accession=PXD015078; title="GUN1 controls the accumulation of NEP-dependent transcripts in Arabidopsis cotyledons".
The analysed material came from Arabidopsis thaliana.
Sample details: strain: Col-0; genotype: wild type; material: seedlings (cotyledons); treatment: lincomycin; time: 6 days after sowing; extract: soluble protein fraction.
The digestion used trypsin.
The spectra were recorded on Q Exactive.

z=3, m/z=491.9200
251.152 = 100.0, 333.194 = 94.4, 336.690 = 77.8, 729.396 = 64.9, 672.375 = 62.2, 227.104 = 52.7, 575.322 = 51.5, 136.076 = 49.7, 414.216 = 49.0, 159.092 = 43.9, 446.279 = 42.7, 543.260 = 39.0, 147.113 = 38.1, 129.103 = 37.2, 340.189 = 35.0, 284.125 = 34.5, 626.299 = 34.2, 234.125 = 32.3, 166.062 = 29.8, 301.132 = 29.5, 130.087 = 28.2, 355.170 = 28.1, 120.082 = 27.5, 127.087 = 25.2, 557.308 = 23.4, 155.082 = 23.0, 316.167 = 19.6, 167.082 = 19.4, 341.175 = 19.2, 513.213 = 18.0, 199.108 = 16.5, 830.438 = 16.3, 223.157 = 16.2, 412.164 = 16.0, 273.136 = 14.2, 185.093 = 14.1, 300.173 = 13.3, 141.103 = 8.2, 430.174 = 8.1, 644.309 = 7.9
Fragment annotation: 147.11 is y1 +K, 333.19 is y2 +W, 446.28 is y3 +I, 575.32 is y4 +E, 672.38 is y5 +P, 336.69 is y5++, 729.40 is y6 +G, 830.44 is y7 +T, 251.15 is b2 +IH, 414.22 is b3 +Y, 543.26 is b4 +E, 644.31 is b5 +T, 129.10 is y1-H2O, 130.09 is y1-NH3, 316.17 is y2-NH3, 557.31 is y4-H2O, 626.30 is b5-H2O, 223.16 is a2, 127.09 is int GP-CO, 155.08 is int GP, 199.11 is int PE-CO, 227.10 is int PE, 273.14 is int HY-CO, 284.13 is int GPE, 300.17 is int IW, 301.13 is int HY, 340.19 is int PEI, 412.16 is int HYE-H2O, 430.17 is int HYE, 136.08 is immonium Y, 159.09 is immonium W
Best match: IHYETTGPEIWK
Assignment confidence: 0.99
Theoretical neutral mass: 1472.7300 Da | Error: +5.6 ppm | Matched intensity: 86% | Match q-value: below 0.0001 | Precursor neutral mass: 1472.738 Da | Residues the ladder does not order: I1-H2